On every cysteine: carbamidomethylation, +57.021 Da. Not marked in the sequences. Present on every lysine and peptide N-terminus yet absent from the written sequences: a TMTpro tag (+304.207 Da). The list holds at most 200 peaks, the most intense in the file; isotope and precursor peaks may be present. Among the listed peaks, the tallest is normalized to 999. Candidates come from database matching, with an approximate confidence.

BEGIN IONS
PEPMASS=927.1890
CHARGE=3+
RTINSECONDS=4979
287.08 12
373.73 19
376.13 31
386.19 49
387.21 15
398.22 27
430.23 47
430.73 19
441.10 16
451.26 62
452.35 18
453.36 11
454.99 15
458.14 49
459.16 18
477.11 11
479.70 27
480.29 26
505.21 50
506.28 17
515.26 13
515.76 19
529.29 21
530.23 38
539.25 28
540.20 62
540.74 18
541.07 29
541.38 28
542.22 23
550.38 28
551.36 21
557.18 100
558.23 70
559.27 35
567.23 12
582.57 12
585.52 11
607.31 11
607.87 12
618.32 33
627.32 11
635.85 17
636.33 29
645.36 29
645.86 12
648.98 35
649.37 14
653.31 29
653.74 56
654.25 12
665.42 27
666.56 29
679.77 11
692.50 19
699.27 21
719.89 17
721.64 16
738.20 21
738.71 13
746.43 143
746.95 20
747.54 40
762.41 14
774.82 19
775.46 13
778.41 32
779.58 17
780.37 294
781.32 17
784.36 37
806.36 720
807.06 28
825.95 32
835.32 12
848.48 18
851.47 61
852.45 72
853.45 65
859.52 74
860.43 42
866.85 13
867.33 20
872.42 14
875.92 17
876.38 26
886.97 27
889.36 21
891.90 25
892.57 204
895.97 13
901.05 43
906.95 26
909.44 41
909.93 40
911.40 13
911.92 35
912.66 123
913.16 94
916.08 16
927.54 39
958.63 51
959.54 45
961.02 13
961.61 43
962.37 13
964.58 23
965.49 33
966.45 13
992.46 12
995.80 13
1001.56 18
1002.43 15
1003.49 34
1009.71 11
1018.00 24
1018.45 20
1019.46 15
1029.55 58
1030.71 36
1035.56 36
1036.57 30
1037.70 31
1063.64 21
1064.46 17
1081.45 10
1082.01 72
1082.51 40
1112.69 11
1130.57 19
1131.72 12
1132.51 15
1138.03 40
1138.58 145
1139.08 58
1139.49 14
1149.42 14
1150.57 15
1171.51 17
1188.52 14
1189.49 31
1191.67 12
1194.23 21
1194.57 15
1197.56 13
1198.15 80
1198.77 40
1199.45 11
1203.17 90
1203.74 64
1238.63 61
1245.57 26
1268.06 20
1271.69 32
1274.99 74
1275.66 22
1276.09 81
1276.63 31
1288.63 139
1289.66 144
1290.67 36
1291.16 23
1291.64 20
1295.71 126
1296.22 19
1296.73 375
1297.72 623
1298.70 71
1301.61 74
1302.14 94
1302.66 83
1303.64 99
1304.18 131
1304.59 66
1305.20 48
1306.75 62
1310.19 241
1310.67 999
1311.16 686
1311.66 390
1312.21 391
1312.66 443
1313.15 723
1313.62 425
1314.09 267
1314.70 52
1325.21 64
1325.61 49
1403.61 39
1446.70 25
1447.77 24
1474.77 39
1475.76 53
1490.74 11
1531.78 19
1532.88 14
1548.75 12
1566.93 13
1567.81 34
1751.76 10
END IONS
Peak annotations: b1 = 376.13; y4 = 386.19; y4 isotope = 387.21; b3 = 618.32; b4 or y14++ = 746.43; b5 = 859.52; b5 isotope = 860.43; b6 = 958.63; b7 = 1029.55; b7 isotope = 1030.71; y22++ = 1138.58; b20++ = 1198.15; b10 = 1288.63; b23++ = 1303.64
Proposed peptides:
#1 AEIQIVATTGWPQATIGPVRPGGR - probable, 90%
Chemical formula: C118[13C]7H204N34[15N]2O35 | Monoisotopic mass: 2778.5465 Da | Precursor error: -0.5 ppm | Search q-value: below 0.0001 | Observed mass: 2778.545 Da | Order not fixed by the main ion series: Q4-I5, T8-G10, W11-R20, P21-G23

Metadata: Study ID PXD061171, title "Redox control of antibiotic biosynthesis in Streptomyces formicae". The biological material was derived from Streptomyces formicae. Sample details: material: whole-cell biomass; medium: SFM agar; time: 5 days growth. Proteolytic enzyme: trypsin. Run on Orbitrap Eclipse, fragmented with CID. Fragment tolerance: 0.5 m/z.